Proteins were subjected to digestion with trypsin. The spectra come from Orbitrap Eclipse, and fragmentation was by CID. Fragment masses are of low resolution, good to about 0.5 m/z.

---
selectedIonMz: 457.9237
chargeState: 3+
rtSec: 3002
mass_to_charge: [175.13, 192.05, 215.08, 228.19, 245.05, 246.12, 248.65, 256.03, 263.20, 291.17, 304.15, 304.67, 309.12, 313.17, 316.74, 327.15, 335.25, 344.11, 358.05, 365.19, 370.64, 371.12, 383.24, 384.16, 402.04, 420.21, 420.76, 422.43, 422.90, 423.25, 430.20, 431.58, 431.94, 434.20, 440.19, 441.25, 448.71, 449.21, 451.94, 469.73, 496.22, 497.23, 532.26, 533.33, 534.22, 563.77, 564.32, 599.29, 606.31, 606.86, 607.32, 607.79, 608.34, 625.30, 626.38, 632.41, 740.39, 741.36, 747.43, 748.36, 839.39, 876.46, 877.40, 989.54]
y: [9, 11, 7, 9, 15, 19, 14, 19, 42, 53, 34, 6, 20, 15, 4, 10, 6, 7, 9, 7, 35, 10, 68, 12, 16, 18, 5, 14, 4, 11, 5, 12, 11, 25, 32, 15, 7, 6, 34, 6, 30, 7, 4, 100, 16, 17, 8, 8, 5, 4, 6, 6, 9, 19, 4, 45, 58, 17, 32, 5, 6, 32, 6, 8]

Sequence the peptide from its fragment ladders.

Neutral precursor mass: 1370.749 Da, from m/z 457.9237 at charge 3+.

From the C-terminus, the y series, with water plus one proton (19.018) as its origin:
y1 175.13: +156.11 = R
y2 246.12: +70.99 = A
y3 383.24: +137.12 = H
y4 496.22: +112.98 = L/I
y5 625.30: +129.08 = E
y6 740.39: +115.09 = D
y7 839.39: +99.00 = V
Subtract the last y ion from the whole peptide (MH+): 532.37 = possibly D + L/I, or E + V, or M + P, or N + N, after taking off the terminal +304.21

b ladder, read from the N-terminal end, beginning with a proton (1.007):
b1 434.20: +433.19 = E with the terminal +304.21
b2 533.33: +99.13 = V
b3 632.41: +99.08 = V
b4 747.43: +115.02 = D
b5 876.46: +129.03 = E
b6 989.54: +113.08 = L/I
Step from the last b ion to MH+ less water: 364.21 = residues not identified by this step

Assigned peptide [TMTpro]-EVVDELHAR, theoretical mass 1370.748 Da. These steps cannot tell L from I.

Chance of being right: 99%
Peak identities: y1 (175.13), y3++ (192.05), y2-H2O (228.19), y2 (246.12), y4++ (248.65), y5++ (313.17), y6++ (370.64), y3 (383.24), y3 13C (384.16), y7++ (420.21), b1 (434.20), p-H2O+++ (451.94), y8++ (469.73), y4 (496.22), y4 13C (497.23), b2 (533.33), b2 13C (534.22), b7++ (563.77), b8++ (599.29), y5-H2O (607.32), y5-NH3 (608.34), y5 (625.30), y5 13C (626.38), b3 (632.41), y6 (740.39), y6 13C (741.36), b4 (747.43), b4 13C (748.36), y7 (839.39), b5 (876.46), b5 13C (877.40), b6 (989.54)